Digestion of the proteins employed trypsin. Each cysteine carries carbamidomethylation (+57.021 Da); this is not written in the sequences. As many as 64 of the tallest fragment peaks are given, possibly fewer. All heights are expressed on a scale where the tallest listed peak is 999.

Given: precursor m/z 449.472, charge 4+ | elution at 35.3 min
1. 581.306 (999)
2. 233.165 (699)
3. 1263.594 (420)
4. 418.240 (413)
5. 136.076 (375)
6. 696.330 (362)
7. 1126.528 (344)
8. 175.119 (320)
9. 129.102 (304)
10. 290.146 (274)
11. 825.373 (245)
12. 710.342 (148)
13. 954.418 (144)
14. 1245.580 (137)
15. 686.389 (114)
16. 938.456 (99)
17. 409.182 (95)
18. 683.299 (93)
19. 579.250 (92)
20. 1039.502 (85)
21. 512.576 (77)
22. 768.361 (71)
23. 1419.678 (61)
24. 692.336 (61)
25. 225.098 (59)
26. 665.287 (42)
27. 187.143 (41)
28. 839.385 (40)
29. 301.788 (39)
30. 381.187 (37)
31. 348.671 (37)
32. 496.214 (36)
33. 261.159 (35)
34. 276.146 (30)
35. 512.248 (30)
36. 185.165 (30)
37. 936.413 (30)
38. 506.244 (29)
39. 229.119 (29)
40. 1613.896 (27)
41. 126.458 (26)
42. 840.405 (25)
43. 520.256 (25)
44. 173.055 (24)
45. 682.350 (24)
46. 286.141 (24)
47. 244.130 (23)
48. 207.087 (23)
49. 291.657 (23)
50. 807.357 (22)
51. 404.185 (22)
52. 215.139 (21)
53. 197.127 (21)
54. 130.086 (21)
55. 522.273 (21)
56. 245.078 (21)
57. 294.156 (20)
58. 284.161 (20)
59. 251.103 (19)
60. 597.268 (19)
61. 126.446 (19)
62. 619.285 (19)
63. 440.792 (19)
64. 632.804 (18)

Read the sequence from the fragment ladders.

At charge 4+, a precursor m/z of 449.472 gives a neutral mass of 1793.859 Da.

y fragments, read from the C-terminus, starting with one water and one proton (19.018):
y1 175.119: +156.101 = R
y2 290.146: +115.027 = D
y3 418.240: +128.094 = K
y4 581.306: +163.066 = Y
y5 696.330: +115.024 = D
y6 825.373: +129.043 = E
y7 938.456: +113.083 = L/I
y8 1039.502: +101.046 = T
y9 1126.528: +87.026 = S
y10 1263.594: +137.066 = H
y(n) 1419.678: +156.084 = a gap that fits R, or G + V (order open)
Remainder from the last y ion to MH+: 375.19 = a stretch that the mass alone does not identify

These steps get as far as [gap 375.19][gap 156.084]HSTLEDYKDR, leaving the gaps open. L stands for leucine or isoleucine, which have the same mass.

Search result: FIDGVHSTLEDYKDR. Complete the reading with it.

FID accounts for the 375.19 gap (calc. 375.179).
GV accounts for the 156.084 gap (calc. 156.090).
The whole peptide comes to 1793.858 Da, against 1793.859 measured.

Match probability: 0.99
Fragment matches: {"y4": 581.306, "a2": 233.165, "y10": 1263.594, "y3": 418.240, "immonium Y": 136.076, "y5": 696.330, "y9": 1126.528, "y1": 175.119, "y2": 290.146, "y6": 825.373, "y12++": 710.342, "y10-H2O": 1245.580, "y7": 938.456, "int DGVH": 409.182, "y8": 1039.502, "y12": 1419.678, "int HS": 225.098, "int TL-CO": 187.143, "int GVHS": 381.187, "y5++": 348.671, "b2": 261.159, "int ID": 229.119, "y8++": 520.256, "int DG": 173.055, "int IDG": 286.141, "int KD": 244.130, "int HS-H2O": 207.087, "y6-H2O": 807.357, "y6-H2O++": 404.185, "int TL": 215.139, "int TL-H2O": 197.127, "int ED": 245.078, "int GVH": 294.156}